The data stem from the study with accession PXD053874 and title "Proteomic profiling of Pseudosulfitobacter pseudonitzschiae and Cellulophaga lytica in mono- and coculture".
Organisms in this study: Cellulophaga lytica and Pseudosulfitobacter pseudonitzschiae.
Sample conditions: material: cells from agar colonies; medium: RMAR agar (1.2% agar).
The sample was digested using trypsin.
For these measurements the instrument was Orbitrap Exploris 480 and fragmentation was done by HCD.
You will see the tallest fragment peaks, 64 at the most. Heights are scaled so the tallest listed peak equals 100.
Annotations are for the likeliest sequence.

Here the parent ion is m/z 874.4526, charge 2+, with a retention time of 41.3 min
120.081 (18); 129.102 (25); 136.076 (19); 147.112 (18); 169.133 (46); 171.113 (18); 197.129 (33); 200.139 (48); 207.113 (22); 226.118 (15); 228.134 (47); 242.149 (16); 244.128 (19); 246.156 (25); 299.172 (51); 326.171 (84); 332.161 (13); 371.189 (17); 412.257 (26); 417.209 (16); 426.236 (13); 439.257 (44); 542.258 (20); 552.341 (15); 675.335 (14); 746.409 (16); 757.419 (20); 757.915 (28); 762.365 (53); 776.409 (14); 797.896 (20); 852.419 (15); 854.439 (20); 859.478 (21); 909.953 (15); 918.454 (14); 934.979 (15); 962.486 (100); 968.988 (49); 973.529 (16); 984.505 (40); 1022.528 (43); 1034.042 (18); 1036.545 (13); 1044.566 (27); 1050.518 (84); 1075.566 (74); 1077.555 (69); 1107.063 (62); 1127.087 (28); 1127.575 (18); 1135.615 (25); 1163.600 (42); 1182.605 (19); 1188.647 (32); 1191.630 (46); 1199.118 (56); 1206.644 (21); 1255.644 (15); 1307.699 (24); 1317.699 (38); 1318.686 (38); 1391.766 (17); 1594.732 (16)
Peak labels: imm F at 120.081; y1-H2O at 129.102; y1 at 147.112; a2 at 207.113; internal PVE at 326.171; b3 at 332.161; internal PVEI at 439.257; b5-H2O at 542.258; internal PVEIL at 552.341; y6 at 675.335; y14++ at 757.419; y14++ iso1 at 757.915; y7 at 762.365; y9 at 962.486; y10 at 1075.566; y11 at 1188.647; y12 at 1317.699
Peptide call: SFPVEILSLSEQDGVK 90%
Elemental formula: C78H126N18O27; Source protein: Helicase HerA-like C-terminal domain-containing protein (Celly_2192, F0RF38); Residues: 115-130; Organism: Cellulophaga lytica; Measured neutral mass: 1746.891 Da